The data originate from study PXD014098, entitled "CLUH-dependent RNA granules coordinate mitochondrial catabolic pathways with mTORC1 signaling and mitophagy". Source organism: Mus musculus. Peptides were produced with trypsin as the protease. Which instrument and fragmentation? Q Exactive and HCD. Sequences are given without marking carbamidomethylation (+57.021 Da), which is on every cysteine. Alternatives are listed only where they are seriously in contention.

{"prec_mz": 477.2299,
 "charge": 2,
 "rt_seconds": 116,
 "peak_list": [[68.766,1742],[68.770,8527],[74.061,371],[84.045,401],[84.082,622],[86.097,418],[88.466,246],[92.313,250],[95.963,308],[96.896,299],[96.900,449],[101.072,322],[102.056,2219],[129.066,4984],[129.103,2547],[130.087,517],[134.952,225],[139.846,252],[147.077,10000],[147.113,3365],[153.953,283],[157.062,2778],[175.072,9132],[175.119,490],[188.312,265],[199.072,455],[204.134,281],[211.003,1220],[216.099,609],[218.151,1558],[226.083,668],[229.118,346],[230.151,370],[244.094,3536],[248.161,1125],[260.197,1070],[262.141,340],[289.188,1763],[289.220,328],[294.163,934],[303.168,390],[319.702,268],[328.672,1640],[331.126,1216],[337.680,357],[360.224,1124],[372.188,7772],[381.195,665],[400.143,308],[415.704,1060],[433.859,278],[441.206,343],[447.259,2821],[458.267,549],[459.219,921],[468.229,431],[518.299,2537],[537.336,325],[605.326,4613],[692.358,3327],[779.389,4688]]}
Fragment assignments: 147.113 = y1, 218.151 = y2, 289.188 = y3, 360.224 = y4, 447.259 = y5, 518.299 = y6, 605.326 = y7, 303.168 = y7++, 692.358 = y8, 779.389 = y9, 175.072 = b2, 129.103 = y1-H2O, 130.087 = y1-NH3, 294.163 = y7-H2O++, 337.680 = y8-H2O++, 381.195 = y9-H2O++, 157.062 = b2-H2O, 244.094 = b3-H2O, 331.126 = b4-H2O, 147.077 = a2, 468.229 = precursor-H2O++, 84.082 = immonium K-NH3
Assignment: SSSSSASAAAK (confidence 99%)
Modified residues: none
Precursor error: -0.9 ppm
Share of listed intensity explained: 58%
Bonds covered: 9 of 10
Neutral mass: 952.445 Da
Cleavage: one end was not made by the enzyme
Order not fixed by the main ion series: none